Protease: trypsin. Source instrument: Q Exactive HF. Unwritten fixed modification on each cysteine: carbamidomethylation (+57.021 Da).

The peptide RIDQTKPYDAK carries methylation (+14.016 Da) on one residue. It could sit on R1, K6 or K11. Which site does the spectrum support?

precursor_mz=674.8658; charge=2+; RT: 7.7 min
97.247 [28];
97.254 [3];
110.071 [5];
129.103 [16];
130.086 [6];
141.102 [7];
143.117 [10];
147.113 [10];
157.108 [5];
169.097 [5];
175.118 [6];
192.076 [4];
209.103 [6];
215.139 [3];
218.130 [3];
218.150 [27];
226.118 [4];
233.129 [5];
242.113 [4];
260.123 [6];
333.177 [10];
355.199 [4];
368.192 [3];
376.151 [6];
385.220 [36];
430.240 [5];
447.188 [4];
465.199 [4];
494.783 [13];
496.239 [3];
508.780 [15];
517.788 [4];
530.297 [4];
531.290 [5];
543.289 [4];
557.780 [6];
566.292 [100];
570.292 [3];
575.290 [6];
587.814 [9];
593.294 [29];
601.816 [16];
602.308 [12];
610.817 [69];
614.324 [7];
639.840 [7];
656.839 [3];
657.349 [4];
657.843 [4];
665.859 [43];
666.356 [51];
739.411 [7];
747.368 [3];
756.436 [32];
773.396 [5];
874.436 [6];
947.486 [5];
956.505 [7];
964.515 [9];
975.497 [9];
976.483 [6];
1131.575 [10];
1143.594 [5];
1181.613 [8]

K6 accounts for b3 at 385.220, b5 at 614.324 and y8 at 964.515, which R1 cannot do. Fits K6, not K11: b9++ at 566.292, y5 at 593.294 and b6 at 756.436. So it is K6: RIDQTK[+14.0157]PYDAK.

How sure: 90%
Peak assignments: y1 = 147.113; y2 = 218.150; y3 = 333.177; y4 = 496.239; y5 = 593.294; y8 = 964.515; b3 = 385.220; b5 = 614.324; b6 = 756.436; b8++ = 508.780; b9 = 1131.575; b9++ = 566.292; b10++ = 601.816; y1-H2O = 129.103; y1-NH3 = 130.086; y8-NH3 = 947.486; y10-H2O++ = 587.814; b3-NH3 = 368.192; b6-NH3 = 739.411; b9-NH3++ = 557.780; p-H2O++ = 665.859; p-NH3++ = 666.356; internal PYD = 376.151; internal PYDA = 447.188